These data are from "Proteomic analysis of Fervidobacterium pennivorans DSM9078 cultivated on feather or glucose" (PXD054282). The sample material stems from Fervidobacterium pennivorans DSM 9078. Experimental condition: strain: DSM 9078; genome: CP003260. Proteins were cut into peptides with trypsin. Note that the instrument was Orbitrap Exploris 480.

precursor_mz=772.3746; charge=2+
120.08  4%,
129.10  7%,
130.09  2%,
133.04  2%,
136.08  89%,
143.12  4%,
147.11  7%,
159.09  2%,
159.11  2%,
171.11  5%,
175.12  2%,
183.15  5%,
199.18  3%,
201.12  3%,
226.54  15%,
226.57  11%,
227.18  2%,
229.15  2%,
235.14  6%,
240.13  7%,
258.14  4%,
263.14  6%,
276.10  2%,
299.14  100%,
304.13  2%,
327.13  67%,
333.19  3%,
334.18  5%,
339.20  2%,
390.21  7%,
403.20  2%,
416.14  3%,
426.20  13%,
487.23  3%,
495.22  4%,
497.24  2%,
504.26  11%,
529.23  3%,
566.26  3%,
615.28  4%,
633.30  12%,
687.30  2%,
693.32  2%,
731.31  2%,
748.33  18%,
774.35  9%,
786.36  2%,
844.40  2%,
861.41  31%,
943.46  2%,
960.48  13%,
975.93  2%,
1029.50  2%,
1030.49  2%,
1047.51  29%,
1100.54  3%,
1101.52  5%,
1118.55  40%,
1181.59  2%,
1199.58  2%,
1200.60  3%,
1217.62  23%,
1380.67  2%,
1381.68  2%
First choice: YYVASVLDENGWK (near certain)
Calculated mass: 1542.7355 Da
Bonds covered: 12 of 12
Protein match: Beta-galactosidase (Ferpe_0848, H9UBS1)
Species: Fervidobacterium pennivorans
Observed mass: 1542.735 Da
Stretches of unproven order: none
Marked peaks:
- 129.10: y1-H2O
- 130.09: y1-NH3
- 136.08: imm. Y
- 143.12: internal-VA-CO
- 147.11: y1
- 159.09: imm. W
- 171.11: internal-VA
- 235.14: internal-YV-CO
- 240.13: internal-VAS-H2O
- 258.14: internal-VAS
- 263.14: internal-YV
- 299.14: a2
- 327.13: b2
- 333.19: y2
- 334.18: internal-YVA
- 390.21: y3
- 416.14: internal-DENG
- 426.20: b3
- 487.23: y4-NH3
- 497.24: b4
- 504.26: y4
- 566.26: b5-H2O
- 615.28: y5-H2O
- 633.30: y5
- 731.31: y6-NH3
- 748.33: y6
- 861.41: y7
- 943.46: y8-NH3
- 960.48: y8
- 1029.50: y9-H2O
- 1030.49: y9-NH3
- 1047.51: y9
- 1100.54: y10-H2O
- 1101.52: y10-NH3
- 1118.55: y10
- 1200.60: y11-NH3
- 1217.62: y11
- 1380.67: y12
- 1381.68: y12 isotope